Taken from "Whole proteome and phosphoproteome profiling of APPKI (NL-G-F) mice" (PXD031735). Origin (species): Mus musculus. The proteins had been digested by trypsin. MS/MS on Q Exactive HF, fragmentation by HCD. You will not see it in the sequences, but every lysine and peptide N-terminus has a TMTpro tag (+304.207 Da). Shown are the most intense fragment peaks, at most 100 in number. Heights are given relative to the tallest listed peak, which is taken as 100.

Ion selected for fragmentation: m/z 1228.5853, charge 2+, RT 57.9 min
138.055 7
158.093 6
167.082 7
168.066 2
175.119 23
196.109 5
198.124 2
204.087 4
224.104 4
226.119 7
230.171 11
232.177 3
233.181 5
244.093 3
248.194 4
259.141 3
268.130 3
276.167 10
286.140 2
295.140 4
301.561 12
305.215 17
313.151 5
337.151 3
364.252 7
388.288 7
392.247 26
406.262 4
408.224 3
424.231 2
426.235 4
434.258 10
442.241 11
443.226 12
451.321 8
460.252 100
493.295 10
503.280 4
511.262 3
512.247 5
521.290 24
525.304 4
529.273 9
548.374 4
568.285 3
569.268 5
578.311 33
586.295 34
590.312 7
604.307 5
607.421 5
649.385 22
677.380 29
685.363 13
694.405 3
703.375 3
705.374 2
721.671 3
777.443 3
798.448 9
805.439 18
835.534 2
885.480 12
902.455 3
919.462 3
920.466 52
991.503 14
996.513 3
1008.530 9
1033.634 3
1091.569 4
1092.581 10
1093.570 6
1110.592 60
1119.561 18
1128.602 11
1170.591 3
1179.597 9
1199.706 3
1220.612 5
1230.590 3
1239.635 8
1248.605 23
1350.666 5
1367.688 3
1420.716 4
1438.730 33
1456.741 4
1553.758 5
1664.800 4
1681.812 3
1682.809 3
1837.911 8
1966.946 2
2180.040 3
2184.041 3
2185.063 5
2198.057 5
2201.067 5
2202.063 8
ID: SEGVQDAQEPQSLVGS(ph)PSTR
Estimated probability: 0.99
Alternatives: nothing close
Molecular formula: C92[13C]7H164N27[15N]2O41P
Theoretical neutral mass: 2455.1553 Da
Error: +0.3 ppm
Source protein: Rho guanine nucleotide exchange factor 12 (Arhgef12, F8VQN6)
Taxon: Mus musculus
Neutral mass: 2455.156 Da
Order not fixed by the main ion series: P10-S16, P17-S18
What each peak is: y(1) 175.119 | y(2) 276.167 | y(4) 460.252 | b(1) 392.247 | b(2) 521.290 | b(3) 578.311 | b(4) 677.380 | b(5) 805.439 | b(6) 920.466 | b(7) 991.503 | b(8) 1119.561 | b(9) 1248.605 | y(1)-17 158.093 | y(2)-17 259.141 | y(4)-18 442.241 | y(4)-17 443.226 | y(5)-98 529.273 | y(6)-98 586.295 | y(7)-98 685.363 | y(8)-98 798.448 | y(9)-98 885.480 | y(11)-98 1110.592 | y(12)-98 1239.635 | y(13)-98 1367.688 | y(14)-98 1438.730 | y(15)-98 1553.758 | y(16)-98 1681.812 | y(18)-98 1837.911 | y(18)-98(2+) 919.462 | y(19)-98 1966.946 | b(2)-18 503.280 | b(6)-18 902.455 | b(9)-18 1230.590 | a(1) 364.252 | a(2) 493.295 | a(4) 649.385 | a(5) 777.443 | a(8) 1091.569 | a(9) 1220.612 | p-98(2+) 1179.597 | internal PQ-28 198.124 | internal PQ 226.119 | internal QD 244.093 | internal EGV-18 268.130 | internal EGV 286.140 | internal PQS-18 295.140 | internal PQS 313.151 | internal PQSL 426.235 | internal PQSLV 525.304 | intact tag 305.215 | y(16)-98+i 1682.809